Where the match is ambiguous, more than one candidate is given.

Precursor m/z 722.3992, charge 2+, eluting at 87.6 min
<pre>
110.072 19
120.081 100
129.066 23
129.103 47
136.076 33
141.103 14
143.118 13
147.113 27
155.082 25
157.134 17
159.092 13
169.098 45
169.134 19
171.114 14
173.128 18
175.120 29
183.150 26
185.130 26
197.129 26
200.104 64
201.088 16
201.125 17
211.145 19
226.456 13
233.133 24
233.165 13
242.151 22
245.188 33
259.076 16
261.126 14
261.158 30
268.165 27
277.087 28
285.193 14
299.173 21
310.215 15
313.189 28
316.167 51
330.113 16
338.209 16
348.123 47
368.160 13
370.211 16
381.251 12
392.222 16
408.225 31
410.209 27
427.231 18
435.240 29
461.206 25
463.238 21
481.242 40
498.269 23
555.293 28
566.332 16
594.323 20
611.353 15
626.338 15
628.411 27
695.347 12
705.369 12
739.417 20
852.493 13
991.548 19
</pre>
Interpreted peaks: {"y2 +LL": 245.188, "y3 +M(+15.99)": 392.222, "b2 +GA": 129.066, "b3 +A": 200.104, "b4 +L": 313.189, "b5 +N": 427.231, "b6 +A": 498.269, "b7 +I": 611.353, "b8 +Q": 739.417, "b9 +I": 852.493, "b5-NH3": 410.209, "b6-NH3": 481.242, "b7-NH3": 594.323, "a4": 285.193, "ALN internal": 299.173, "AEM(+15.99)-H2O internal": 330.113, "AEM(+15.99) internal": 348.123, "AALN internal": 370.211, "IAEM(+15.99) internal": 461.206}
Peptide: GAALNAIQIAEM(+15.99)LL (0.99)
Monoisotopic mass: 1442.7803 Da
Precursor neutral mass: 1442.784 Da
Order taken from the database: G1-A2, A10-E11

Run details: Protease for the digest: trypsin. Fragment ions were generated by HCD.